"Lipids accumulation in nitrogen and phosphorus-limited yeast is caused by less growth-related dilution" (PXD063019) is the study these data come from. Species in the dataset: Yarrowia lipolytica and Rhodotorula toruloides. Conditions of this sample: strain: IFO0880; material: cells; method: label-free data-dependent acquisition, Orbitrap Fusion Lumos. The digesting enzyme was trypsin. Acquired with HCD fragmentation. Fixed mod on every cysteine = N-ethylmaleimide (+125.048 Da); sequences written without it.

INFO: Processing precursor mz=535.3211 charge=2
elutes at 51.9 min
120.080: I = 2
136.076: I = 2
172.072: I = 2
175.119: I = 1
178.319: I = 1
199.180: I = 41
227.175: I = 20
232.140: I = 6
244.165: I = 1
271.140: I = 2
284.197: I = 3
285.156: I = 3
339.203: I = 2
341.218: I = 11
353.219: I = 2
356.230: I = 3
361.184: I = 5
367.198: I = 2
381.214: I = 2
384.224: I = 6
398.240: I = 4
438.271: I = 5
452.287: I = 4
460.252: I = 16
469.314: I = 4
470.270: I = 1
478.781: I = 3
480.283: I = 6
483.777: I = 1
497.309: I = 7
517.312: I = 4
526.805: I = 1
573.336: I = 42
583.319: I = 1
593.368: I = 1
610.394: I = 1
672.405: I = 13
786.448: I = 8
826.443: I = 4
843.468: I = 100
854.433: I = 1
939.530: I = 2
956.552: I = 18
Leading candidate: ILGNVIVEGR
ID confidence: very strong, 99%
Modifications: none
Monoisotopic mass: 1068.6291 Da
Error: -1.4 ppm
Bonds covered: 9 of 9
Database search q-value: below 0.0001
Measured neutral mass: 1068.628 Da
Specificity: one end was not made by the enzyme
Residues the ladder does not order: none
Peak labels: 172.072 = int GN, 175.119 = y1+, 199.180 = a2+, 227.175 = b2+, 232.140 = y2+, 271.140 = int GNV, 284.197 = b3+, 285.156 = int LGN, 361.184 = y3+, 381.214 = b4-NH3+, 384.224 = int LGNV, 398.240 = b4+, 460.252 = y4+, 469.314 = a5+, 470.270 = y9-NH3++, 478.781 = y9++, 480.283 = b5-NH3+, 497.309 = b5+, 526.805 = precursor-NH3++, 573.336 = y5+, 593.368 = b6-NH3+, 610.394 = b6+, 672.405 = y6+, 786.448 = y7+, 826.443 = y8-NH3+, 843.468 = y8+, 939.530 = y9-NH3+, 956.552 = y9+